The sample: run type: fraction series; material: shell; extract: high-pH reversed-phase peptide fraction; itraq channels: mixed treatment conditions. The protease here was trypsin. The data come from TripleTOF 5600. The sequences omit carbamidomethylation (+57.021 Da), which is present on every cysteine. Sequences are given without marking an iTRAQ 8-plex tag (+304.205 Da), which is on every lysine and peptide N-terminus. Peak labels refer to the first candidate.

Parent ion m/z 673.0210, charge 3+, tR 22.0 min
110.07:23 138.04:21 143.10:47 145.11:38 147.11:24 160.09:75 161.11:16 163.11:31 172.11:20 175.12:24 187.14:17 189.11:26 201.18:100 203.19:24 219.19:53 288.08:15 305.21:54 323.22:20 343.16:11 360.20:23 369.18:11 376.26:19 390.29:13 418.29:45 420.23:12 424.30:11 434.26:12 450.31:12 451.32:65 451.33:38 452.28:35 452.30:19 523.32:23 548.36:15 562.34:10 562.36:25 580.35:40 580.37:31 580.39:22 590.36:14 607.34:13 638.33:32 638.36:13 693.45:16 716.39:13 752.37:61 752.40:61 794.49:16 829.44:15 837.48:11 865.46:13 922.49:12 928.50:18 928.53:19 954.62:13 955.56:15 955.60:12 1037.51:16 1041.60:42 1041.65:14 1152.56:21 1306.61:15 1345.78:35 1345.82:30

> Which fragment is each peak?
* 451.32 = y1+
* 752.40 = b4+
* 305.21 = intact tag
* 452.28 = b1+
* 638.33 = b3+
* 580.37 = y2+
* 562.36 = y2-H2O+
* 523.32 = b2+
* 1152.56 = b8+
* 693.45 = y3+
* 794.49 = y4+
* 1037.51 = b7+
* 1306.61 = b10-H2O+
* 865.46 = b5+
* 922.49 = b6+
* 343.16 = internal DNL
* 837.48 = a5+

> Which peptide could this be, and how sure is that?
FADNLGDDATIEK [0.99]